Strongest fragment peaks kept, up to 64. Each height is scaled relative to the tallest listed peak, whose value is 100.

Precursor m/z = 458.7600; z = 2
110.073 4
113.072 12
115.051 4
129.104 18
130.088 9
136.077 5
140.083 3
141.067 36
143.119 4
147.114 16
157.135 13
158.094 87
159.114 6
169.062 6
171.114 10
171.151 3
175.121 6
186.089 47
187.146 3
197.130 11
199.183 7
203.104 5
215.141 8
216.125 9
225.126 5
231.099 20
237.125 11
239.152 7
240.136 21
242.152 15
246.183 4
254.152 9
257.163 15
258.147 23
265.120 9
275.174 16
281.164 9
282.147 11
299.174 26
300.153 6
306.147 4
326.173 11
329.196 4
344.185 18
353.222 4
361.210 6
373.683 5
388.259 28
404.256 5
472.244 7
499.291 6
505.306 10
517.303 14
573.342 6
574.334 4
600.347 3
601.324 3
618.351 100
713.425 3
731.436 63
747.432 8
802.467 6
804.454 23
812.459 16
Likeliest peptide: NAITELQK
Confidence: 90%
PTMs: none
Intensity explained: 67%
Backbone bonds with an ion: 7 of 7
From protein: Protein MEMO1 (MEMO1, Q9Y316)
Location: 254-261
Taxon: Homo sapiens
Observed mass: 915.505 Da
Annotation:
mz,ion
147.114,y1 +K
275.174,y2 +Q
388.259,y3 +L
517.303,y4 +E
618.351,y5 +T
731.436,y6 +I
802.467,y7 +A
186.089,b2 +NA
299.174,b3 +I
129.104,y1-H2O
130.088,y1-NH3
257.163,y2-H2O
258.147,y2-NH3
499.291,y4-H2O
601.324,y5-NH3
713.425,y6-H2O
169.062,b2-NH3
281.164,b3-H2O
282.147,b3-NH3
158.094,a2
187.146,internal IT-CO
197.130,internal IT-H2O
203.104,internal TE-CO
215.141,internal IT
231.099,internal TE
242.152,internal LQ
326.173,internal ITE-H2O
344.185,internal ITE
472.244,internal TELQ

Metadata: Species: Homo sapiens. Spectra were acquired by HCD fragmentation.